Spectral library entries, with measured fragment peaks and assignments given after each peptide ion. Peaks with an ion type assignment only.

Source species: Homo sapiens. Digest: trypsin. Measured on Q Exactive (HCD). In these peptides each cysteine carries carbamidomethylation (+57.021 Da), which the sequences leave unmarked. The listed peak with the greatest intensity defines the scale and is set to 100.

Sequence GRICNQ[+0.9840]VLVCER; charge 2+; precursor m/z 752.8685
112.087 7 imm. R-NH3
133.043 7 imm. C(cam)
158.092 15 y1-NH3
175.119 100 y1
186.134 5 a2
197.103 38 b2-NH3
214.129 10 b2
287.135 6 y2-NH3
290.080 8 int. CE
304.161 15 y2
310.186 6 b3-NH3
447.164 31 y3-NH3
464.191 37 y3
563.260 30 y4
601.284 6 b5
676.340 26 y5
702.332 8 a6
713.297 5 b6-NH3
730.328 25 b6
743.860 25 p-H2O²⁺
744.357 40 p-NH3²⁺
775.410 39 y6
829.394 24 b7
904.453 9 y7
925.449 5 b8-NH3
942.477 46 b8
1000.489 5 y8-H2O
1013.552 18 a9
1018.496 26 y8
1041.546 46 b9
1178.531 28 y9
1201.584 6 b10
1291.616 40 y10
1302.628 24 a11
1330.624 48 b11
Certainty: near certain

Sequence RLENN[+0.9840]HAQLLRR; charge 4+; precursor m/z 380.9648
101.071 6 imm. Q
102.055 13 imm. E
110.071 72 imm. H
112.087 10 imm. R-NH3
157.108 8 y1-H2O
158.092 6 y1-NH3
175.119 39 y1
242.197 7 a2
270.192 17 b2
298.518 29 y7³⁺
314.193 8 y2-NH3
336.861 5 y8³⁺
343.226 15 y5²⁺
371.240 9 a3
376.463 19 p-H2O⁴⁺
376.710 26 p-NH3⁴⁺
376.960 13 p-NH3⁴⁺ M+1
378.745 100 y6²⁺
383.184 10 b6²⁺
399.234 28 b3
427.277 12 y3-NH3
438.761 7 y7-NH3²⁺
447.274 36 y7²⁺
482.731 7 b8²⁺
496.246 5 b4-NH3
504.787 6 y8²⁺
513.277 20 b4
540.360 12 y4-NH3
611.276 11 b5-NH3
628.303 49 b5
668.416 5 y5-NH3
739.455 7 y6-NH3
Certainty: near certain

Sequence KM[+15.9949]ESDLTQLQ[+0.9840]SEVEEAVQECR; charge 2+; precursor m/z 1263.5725
175.119 9 y1
212.139 4 b2-CH4SO
276.137 5 b2
277.084 2 int. M[+15.9949]E
335.149 13 y2
341.181 3 b3-CH4SO
405.179 3 b3
428.212 2 b4-CH4SO
464.191 10 y3
479.143 3 int. M[+15.9949]ESD
492.211 2 b4
543.239 9 b5-CH4SO
575.222 2 y4-NH3
592.249 21 y4
607.237 13 b5
656.325 6 b6-CH4SO
691.316 12 y5
702.313 2 b6-H2O
720.320 8 b6
757.371 5 b7-CH4SO
762.354 19 y6
803.356 3 b7-H2O
821.369 8 b7
873.387 2 y7-H2O
885.428 6 b8-CH4SO
891.396 14 y7
931.420 2 b8-H2O
932.405 2 b8-NH3
949.426 8 b8
998.513 8 b9-CH4SO
1020.438 23 y8
1045.493 2 b9-NH3
1062.511 8 b9
1119.507 18 y9
1127.555 7 b10-CH4SO
1191.551 9 b10
1231.567 100 p-CH4SO²⁺
1248.550 10 y10
1254.562 13 p-H2O²⁺
1255.061 24 p-NH3²⁺
1278.580 2 b11
1335.581 31 y11
1343.634 3 b12-CH4SO
1407.627 4 b12
1442.693 3 b13-CH4SO
1446.611 4 y12-H2O
1464.623 32 y12
1506.692 4 b13
1577.708 24 y13
1635.734 3 b14
1687.750 2 y14-H2O
1688.749 5 y14-NH3
1700.780 2 b15-CH4SO
1705.765 15 y14
1764.782 2 b15
1806.816 17 y15
1835.802 2 b16
1870.888 2 b17-CH4SO
1919.897 10 y16
1934.894 2 b17
1935.896 3 b17 M+1
2034.921 3 y17
2121.958 4 y18
2251.004 3 y19
Certainty: near certain